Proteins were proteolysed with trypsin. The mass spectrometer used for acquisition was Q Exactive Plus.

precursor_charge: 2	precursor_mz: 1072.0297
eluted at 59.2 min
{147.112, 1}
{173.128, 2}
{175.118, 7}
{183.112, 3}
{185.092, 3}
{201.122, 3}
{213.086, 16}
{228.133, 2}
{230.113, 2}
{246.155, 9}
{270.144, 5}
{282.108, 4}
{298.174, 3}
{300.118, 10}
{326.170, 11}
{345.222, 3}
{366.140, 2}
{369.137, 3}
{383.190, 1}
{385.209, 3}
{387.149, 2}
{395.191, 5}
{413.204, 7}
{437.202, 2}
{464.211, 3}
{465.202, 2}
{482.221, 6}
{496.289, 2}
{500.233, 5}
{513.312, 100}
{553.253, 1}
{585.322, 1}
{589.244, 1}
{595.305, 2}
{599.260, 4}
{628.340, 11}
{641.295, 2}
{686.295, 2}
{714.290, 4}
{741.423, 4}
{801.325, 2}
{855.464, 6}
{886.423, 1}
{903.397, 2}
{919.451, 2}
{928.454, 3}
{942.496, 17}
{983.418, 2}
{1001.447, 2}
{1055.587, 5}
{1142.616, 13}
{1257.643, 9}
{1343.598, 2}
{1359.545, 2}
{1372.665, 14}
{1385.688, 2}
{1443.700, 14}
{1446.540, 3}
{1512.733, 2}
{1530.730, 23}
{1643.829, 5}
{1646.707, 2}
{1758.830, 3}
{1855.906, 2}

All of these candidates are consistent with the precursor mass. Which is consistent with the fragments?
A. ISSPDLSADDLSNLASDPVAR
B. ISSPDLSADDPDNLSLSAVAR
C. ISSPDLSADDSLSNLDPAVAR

ISSPDLSADDSLSNLDPAVAR (C).

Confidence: secure, 99%
Fragment annotation: 173.128 -> a2, 175.118 -> y1, 183.112 -> b2-18, 185.092 -> internal SP, 201.122 -> b2, 213.086 -> internal PD, 228.133 -> internal NL, 246.155 -> y2, 270.144 -> b3-18, 282.108 -> internal SPD-18, 300.118 -> internal SPD, 326.170 -> internal PDL, 345.222 -> y3, 383.190 -> internal DPAV, 385.209 -> b4, 387.149 -> internal SSPD, 413.204 -> internal SPDL, 482.221 -> b5-18, 496.289 -> y5-17, 500.233 -> b5, 513.312 -> y5, 595.305 -> b6-18, 599.260 -> internal PDLSAD, 628.340 -> y6, 741.423 -> y7, 855.464 -> y8, 886.423 -> b9, 919.451 -> y18-18^2+, 928.454 -> y18^2+, 942.496 -> y9, 983.418 -> b10-18, 1001.447 -> b10, 1055.587 -> y10, 1142.616 -> y11, 1257.643 -> y12, 1372.665 -> y13, 1443.700 -> y14, 1512.733 -> y15-18, 1530.730 -> y15, 1643.829 -> y16, 1758.830 -> y17, 1855.906 -> y18